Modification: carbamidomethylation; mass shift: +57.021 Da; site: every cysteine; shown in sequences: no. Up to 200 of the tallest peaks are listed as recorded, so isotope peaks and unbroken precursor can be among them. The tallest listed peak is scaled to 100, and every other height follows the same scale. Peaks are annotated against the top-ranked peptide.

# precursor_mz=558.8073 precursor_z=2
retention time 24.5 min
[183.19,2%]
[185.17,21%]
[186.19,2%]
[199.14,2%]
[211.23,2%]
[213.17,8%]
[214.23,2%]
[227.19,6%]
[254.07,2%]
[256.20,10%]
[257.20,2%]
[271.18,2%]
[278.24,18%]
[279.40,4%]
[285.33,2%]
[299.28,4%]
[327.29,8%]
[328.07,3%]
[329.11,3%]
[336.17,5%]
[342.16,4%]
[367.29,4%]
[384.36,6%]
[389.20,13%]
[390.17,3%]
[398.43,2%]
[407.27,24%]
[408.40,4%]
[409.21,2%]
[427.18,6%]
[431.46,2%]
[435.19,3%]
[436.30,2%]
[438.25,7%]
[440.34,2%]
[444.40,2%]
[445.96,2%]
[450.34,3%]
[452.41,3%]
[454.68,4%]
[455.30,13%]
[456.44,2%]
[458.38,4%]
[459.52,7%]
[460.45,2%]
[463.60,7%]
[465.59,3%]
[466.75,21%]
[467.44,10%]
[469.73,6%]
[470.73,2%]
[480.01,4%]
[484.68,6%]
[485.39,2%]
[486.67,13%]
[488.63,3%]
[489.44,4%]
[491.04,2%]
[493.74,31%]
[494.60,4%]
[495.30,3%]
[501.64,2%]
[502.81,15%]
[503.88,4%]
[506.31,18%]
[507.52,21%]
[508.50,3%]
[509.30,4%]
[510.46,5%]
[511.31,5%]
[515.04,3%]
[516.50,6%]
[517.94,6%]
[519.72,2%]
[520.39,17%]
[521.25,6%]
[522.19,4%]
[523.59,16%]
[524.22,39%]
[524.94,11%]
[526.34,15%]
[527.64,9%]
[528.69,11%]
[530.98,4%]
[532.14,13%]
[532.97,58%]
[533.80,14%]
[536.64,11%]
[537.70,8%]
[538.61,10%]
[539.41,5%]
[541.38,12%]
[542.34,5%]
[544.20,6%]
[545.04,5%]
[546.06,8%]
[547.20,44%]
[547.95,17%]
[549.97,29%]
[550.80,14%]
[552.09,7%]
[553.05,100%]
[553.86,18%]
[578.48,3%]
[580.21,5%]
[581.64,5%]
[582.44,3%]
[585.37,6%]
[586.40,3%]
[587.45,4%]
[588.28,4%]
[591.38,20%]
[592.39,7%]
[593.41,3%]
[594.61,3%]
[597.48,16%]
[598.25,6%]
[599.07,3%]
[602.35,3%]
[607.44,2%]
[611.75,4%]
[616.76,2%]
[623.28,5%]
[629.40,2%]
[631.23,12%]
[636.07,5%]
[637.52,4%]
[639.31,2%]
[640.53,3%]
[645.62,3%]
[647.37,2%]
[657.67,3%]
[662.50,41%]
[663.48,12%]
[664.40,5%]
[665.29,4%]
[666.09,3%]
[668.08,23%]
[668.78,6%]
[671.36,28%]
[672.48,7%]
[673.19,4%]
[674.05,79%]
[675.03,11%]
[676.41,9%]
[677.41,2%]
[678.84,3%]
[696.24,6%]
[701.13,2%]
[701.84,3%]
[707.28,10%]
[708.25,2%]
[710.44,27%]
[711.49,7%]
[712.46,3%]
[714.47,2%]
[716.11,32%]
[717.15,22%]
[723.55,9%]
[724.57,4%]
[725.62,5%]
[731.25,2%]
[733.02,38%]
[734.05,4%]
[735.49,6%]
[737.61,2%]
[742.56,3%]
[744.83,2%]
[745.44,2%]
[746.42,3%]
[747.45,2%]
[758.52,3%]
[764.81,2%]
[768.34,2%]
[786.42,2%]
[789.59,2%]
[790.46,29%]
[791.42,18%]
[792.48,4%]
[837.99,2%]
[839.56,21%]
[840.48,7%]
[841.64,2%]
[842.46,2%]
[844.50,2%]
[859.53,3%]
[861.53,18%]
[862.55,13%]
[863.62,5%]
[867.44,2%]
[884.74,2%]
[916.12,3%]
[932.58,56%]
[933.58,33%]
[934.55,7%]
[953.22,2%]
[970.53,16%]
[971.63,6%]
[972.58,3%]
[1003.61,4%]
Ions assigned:
- y2 +MK, 278.24
- y3 +E, 407.27
- y4 +L, 520.39
- y5 +A, 591.38
- y6 +A, 662.50
- y7 +Q, 790.46
- y8 +A, 861.53
- y9 +A, 932.58
- y10 +A, 1003.61
- b2 +LA, 185.17
- b3 +A, 256.20
- b4 +A, 327.29
- b5 +Q, 455.30
- b6 +A, 526.34
- b7 +A, 597.48
- b8 +L, 710.44
- b9 +E, 839.56
- b10 +M, 970.53
- y3-H2O, 389.20
- b5-NH3, 438.25
- b6-NH3, 509.30
- a4, 299.28
- precursor-H2O^2+, 549.97
- y3 iso1, 408.40
- b5 iso1, 456.44
- y4 iso1, 521.25
- y5 iso1, 592.39
- y6 iso1, 663.48
- b8 iso1, 711.49
- y7 iso1, 791.42
- b9 iso1, 840.48
- y9 iso1, 933.58
- b10 iso1, 971.63
Interpretation: LAAAQAALEMK
Estimated probability: 0.99
Competing matches: none close
Chemical formula: C48H85N13O15S; Error: -0.7 ppm; Matched intensity: 29%; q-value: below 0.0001; Residues whose order the peaks leave open: none

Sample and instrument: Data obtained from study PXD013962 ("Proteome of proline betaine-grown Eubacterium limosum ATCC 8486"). Organism: Eubacterium limosum. Experimental condition: strain: ATCC 8486; material: cells; medium: defined medium with 50 mM proline betaine; treatment: growth substrate proline betaine. Digestion: trypsin. Data were collected on Orbitrap Fusion. Fragment tolerance: 0.5 m/z.